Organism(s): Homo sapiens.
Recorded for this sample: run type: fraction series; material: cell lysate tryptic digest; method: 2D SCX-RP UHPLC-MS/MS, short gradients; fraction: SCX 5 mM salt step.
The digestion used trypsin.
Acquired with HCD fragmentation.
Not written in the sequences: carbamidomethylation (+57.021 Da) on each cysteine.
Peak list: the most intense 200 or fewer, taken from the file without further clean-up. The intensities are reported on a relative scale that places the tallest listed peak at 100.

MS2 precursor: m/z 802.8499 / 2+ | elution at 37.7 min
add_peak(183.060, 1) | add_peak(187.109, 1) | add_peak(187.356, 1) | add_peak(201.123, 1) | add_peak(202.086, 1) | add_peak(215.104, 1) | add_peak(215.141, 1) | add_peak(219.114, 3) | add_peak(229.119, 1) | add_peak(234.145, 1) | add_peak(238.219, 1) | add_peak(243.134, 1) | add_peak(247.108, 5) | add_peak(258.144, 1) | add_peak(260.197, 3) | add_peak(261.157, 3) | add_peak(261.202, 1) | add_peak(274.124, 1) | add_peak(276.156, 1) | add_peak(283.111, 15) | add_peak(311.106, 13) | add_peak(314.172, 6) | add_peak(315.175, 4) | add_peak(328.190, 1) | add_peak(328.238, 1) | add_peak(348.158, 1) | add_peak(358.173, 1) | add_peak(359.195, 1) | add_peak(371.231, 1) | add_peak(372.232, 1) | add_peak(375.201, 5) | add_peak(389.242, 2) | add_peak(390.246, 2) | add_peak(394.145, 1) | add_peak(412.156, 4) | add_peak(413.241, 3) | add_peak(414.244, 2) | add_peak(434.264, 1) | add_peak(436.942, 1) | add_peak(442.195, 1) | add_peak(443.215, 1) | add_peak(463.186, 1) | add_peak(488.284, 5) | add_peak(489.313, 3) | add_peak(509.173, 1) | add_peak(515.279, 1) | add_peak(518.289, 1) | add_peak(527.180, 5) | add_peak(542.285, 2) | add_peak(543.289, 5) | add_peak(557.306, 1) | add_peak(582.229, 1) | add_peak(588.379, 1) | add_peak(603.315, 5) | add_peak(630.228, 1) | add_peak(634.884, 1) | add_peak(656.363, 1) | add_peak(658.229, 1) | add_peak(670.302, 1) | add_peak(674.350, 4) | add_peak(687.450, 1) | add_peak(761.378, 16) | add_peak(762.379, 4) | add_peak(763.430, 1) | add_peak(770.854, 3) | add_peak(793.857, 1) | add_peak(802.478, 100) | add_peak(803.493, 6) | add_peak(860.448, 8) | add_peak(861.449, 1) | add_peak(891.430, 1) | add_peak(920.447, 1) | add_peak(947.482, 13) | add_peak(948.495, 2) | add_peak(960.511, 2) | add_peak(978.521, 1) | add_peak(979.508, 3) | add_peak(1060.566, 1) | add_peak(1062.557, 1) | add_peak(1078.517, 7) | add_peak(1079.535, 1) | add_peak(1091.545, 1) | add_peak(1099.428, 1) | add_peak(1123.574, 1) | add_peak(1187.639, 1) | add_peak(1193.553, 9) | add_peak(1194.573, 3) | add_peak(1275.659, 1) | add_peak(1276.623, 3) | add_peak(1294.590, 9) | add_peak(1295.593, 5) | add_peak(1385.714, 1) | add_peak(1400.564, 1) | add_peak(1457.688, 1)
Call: M[+15.9949]YTDMSVSADLNNK
Confidence in the match: 99%
Other contenders: none in contention
Share of listed intensity explained: 44% | Protein: Cullin-2 (CUL2, Q13617) | Protein positions: 476-489 | Organism: Homo sapiens | Measured neutral mass: 1603.685 Da | Order not fixed by the main ion series: M1-Y2, N13-K14
Peak identities:
ion	m/z
y(2)	261.16
y(3)	375.20
y(4)	488.28
y(5)	603.32
y(6)	674.35
y(7)	761.38
y(8)	860.45
y(9)	947.48
y(10)	1078.52
y(11)	1193.55
y(12)	1294.59
b(2)	311.11
b(3)	412.16
b(4)	527.18
b(5)	658.23
y(3)-NH3	358.17
b(2)-CH4SO	247.11
b(3)-CH4SO	348.16
b(3)-H2O	394.15
b(4)-CH4SO	463.19
b(4)-H2O	509.17
a(2)	283.11
a(5)	630.23
p-CH4SO²⁺	770.85
p-H2O²⁺	793.86
internal SV	187.11
internal DL-CO	201.12
internal DL	229.12
internal VSA	258.14
y(7) iso1	762.38
y(8) iso1	861.45
y(12) iso1	1295.59